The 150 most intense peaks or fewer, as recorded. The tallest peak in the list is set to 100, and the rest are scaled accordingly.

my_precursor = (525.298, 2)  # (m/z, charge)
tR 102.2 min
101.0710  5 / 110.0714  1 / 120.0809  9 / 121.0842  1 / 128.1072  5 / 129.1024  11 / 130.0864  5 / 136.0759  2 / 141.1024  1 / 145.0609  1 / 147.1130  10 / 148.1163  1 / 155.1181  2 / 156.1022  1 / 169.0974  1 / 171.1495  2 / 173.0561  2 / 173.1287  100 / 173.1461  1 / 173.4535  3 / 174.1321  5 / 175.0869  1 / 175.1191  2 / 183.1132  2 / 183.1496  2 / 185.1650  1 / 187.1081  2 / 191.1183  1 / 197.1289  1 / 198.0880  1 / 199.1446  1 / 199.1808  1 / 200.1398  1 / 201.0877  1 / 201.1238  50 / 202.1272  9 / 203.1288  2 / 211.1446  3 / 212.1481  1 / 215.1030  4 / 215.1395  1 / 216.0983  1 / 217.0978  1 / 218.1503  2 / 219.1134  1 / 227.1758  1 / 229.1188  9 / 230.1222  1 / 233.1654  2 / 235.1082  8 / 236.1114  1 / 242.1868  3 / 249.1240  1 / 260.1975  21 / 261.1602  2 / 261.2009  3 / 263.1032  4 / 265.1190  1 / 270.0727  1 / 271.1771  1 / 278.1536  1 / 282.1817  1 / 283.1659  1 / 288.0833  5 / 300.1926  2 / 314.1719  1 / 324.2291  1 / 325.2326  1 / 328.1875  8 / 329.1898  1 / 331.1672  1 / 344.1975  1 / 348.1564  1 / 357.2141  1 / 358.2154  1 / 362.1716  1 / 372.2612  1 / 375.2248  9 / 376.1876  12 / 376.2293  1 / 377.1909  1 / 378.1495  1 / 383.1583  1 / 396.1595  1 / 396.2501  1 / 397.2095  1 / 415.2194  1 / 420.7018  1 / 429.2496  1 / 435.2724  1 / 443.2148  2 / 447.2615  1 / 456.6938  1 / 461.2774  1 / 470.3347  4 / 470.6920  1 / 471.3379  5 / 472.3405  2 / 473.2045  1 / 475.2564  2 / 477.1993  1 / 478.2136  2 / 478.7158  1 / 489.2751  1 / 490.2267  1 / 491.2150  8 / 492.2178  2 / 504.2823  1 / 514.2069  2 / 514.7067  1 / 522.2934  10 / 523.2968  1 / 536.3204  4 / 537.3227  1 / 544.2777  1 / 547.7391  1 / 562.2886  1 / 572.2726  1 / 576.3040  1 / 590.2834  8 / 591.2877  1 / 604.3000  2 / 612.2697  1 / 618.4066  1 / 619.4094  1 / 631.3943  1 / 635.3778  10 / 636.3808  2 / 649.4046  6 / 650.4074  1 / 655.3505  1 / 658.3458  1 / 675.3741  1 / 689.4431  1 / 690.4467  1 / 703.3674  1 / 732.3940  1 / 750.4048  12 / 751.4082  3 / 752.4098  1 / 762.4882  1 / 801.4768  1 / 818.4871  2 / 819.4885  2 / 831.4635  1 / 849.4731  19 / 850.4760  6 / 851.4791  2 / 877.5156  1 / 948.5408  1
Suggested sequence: TVVDIFDLK
Confidence in the match: firm
Molecular formula: C49H80N10O15; Calculated monoisotopic mass: 1048.5805 Da; Cleavages seen: 8 of 8; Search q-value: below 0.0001; Protein: DNA ligase (ligA, Q8RI94); Organism: Fusobacterium nucleatum; Neutral mass: 1048.581 Da; Order taken from the database: none
Annotation:
mz,ion
120.0809,F immonium
121.0842,F immonium iso1
129.1024,y1-H2O
130.0864,y1-NH3
147.1130,y1
148.1163,y1 iso1
171.1495,internal-VV-CO
173.1287,a2
174.1321,a2 iso1
183.1132,b2-H2O
187.1081,internal-VD-CO
199.1446,internal-VV
201.1238,b2
202.1272,b2 iso1
203.1288,b2 iso2
215.1030,internal-VD
229.1188,internal-DI
230.1222,internal-DI iso1
233.1654,internal-IF-CO
235.1082,internal-FD-CO
236.1114,internal-FD-CO iso1
242.1868,y2-H2O
260.1975,y2
261.1602,internal-IF
261.2009,y2 iso1
263.1032,internal-FD
282.1817,b3-H2O
300.1926,b3
314.1719,internal-VVD
328.1875,internal-VDI
329.1898,internal-VDI iso1
357.2141,y3-H2O
358.2154,y3-H2O iso1
375.2248,y3
376.1876,internal-DIF
376.2293,y3 iso1
377.1909,internal-DIF iso1
397.2095,b4-H2O
415.2194,b4
475.2564,internal-VDIF
489.2751,internal-IFDL
491.2150,internal-DIFD
492.2178,internal-DIFD iso1
504.2823,y4-H2O
522.2934,y4
523.2968,y4 iso1
635.3778,y5
636.3808,y5 iso1
675.3741,b6
732.3940,y6-H2O
750.4048,y6
751.4082,y6 iso1
752.4098,y6 iso2
831.4635,y7-H2O
849.4731,y7
850.4760,y7 iso1
851.4791,y7 iso2
948.5408,y8

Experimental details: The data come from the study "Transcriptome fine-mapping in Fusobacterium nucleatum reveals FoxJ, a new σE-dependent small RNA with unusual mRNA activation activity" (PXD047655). The sample under study is from Fusobacterium nucleatum subsp. nucleatum ATCC 23726. Sample conditions: strain: ATCC 23726; material: cells; genome: NZ_CP028109.1. Proteins were cut into peptides with trypsin. How were the spectra acquired? On Orbitrap Fusion, using HCD.